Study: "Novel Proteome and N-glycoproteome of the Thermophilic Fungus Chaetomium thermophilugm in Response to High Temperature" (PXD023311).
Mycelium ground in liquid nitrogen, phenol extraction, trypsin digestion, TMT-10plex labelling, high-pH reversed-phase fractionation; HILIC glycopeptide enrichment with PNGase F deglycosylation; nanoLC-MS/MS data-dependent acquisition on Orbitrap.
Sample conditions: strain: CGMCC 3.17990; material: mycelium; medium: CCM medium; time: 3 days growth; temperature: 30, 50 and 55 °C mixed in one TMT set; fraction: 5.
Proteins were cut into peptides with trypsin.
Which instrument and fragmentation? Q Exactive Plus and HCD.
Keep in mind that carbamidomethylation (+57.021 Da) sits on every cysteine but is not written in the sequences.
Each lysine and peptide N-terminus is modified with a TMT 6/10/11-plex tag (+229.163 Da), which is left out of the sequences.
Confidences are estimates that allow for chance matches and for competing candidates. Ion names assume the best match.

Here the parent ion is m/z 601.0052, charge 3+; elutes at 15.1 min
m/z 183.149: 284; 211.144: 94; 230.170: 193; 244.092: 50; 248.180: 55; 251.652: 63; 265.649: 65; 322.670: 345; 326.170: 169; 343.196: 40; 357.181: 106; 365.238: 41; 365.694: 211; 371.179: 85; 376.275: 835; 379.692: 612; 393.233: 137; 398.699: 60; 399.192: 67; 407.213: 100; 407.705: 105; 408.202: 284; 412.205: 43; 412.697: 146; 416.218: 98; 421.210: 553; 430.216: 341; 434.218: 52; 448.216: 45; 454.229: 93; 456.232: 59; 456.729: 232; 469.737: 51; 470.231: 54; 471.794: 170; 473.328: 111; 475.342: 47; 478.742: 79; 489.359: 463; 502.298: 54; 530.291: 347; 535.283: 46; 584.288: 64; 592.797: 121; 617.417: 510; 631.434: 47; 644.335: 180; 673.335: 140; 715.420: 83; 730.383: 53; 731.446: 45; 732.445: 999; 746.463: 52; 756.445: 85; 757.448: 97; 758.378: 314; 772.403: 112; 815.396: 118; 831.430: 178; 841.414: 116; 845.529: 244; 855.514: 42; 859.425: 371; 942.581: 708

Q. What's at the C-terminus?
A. The residue is lysine (K).

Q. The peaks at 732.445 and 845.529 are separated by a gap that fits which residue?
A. They sit 113.084 apart, and that matches leucine or isoleucine (L/I) (residue mass 113.084).

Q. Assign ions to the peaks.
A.
y1 +K	376.275
y2 +I	489.359
y3 +Q	617.417
y4 +D	732.445
y5 +I	845.529
y6 +P	942.581
y6²⁺	471.794
b1 +Y	393.233
b2 +H	530.291
b2²⁺	265.649
b3 +N	644.335
b3²⁺	322.670
b4 +N	758.378
b4²⁺	379.692
b5 +T	859.425
b5²⁺	430.216
b6²⁺ +P	478.742
b7²⁺ +I	535.283
b8²⁺ +D	592.797
y4-NH3	715.420
b4-NH3²⁺	371.179
b5-H2O	841.414
b5-H2O²⁺	421.210
b6-H2O²⁺	469.737
b6-NH3²⁺	470.231
b8-NH3²⁺	584.288
a1	365.238
a2	502.298
a4	730.383
a5	831.430
internal PI-CO	183.149
internal PI	211.144
internal DQ	244.092
internal PID	326.170
internal PIDQ	454.229
intact tag	230.170

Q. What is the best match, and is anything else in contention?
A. {"YHNNTPIDQIK": "99%"}

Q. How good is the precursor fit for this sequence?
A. Error +0.1 ppm vs. calculated m/z 601.0051.

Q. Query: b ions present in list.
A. b1, b2, b3, b4, b5, b6, b7 and b8.

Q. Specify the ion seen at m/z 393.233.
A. mz=393.233; ion=b1; description=the first residue (Y), charge 1+